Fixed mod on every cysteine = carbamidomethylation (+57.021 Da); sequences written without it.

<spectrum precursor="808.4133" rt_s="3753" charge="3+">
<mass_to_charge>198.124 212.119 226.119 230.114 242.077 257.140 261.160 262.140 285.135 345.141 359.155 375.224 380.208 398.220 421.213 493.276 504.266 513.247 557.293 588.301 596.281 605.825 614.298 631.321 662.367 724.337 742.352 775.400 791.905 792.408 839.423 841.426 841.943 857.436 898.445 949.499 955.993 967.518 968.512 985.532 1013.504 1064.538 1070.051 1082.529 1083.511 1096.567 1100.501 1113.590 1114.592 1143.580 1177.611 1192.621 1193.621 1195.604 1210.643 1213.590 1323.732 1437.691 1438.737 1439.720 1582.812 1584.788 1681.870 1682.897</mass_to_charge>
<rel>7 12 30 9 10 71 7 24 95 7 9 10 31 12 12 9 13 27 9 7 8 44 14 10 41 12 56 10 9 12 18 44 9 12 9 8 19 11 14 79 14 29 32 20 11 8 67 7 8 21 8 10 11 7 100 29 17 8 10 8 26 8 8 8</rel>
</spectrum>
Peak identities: {"y2": 262.140, "y3": 375.224, "y4": 504.266, "y6": 775.400, "y8": 985.532, "y8^2": 493.276, "y9": 1113.590, "y9^2": 557.293, "y10": 1210.643, "y10^2": 605.825, "y11": 1323.732, "y11^2": 662.367, "y12": 1438.737, "y14": 1582.812, "y14^2": 791.905, "y15": 1681.870, "y17^2": 955.993, "y18^2": 1013.504, "y19^2": 1070.051, "y20^2": 1143.580, "b2": 285.135, "b3": 398.220, "b4": 513.247, "b5": 614.298, "b6": 742.352, "b7": 841.426, "b7^2": 421.213, "b8": 898.445, "b10": 1100.501, "b11": 1213.590, "y8-H2O": 967.518, "y8-NH3": 968.512, "y9-NH3": 1096.567, "y10-H2O": 1192.621, "y10-NH3": 1193.621, "b3-H2O": 380.208, "b5-H2O": 596.281, "b6-H2O": 724.337, "a2": 257.140, "PQ-CO internal": 198.124, "PQ internal": 226.119, "TQ internal": 230.114, "FL internal": 261.160, "DTQ internal": 345.141, "VGSD internal": 359.155, "y14^2+i": 792.408, "y9+i": 1114.592}
Top candidate: HFLDTQVGSDLPQPIRDELDK
Reliability: high
Chemical formula: C106H167N29O36
Calculated mass: 2422.2129 Da
Precursor error: +2.2 ppm
Intensity explained: 85%
Precursor neutral mass: 2422.218 Da

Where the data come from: The enzyme used for digestion was trypsin. These are HCD spectra.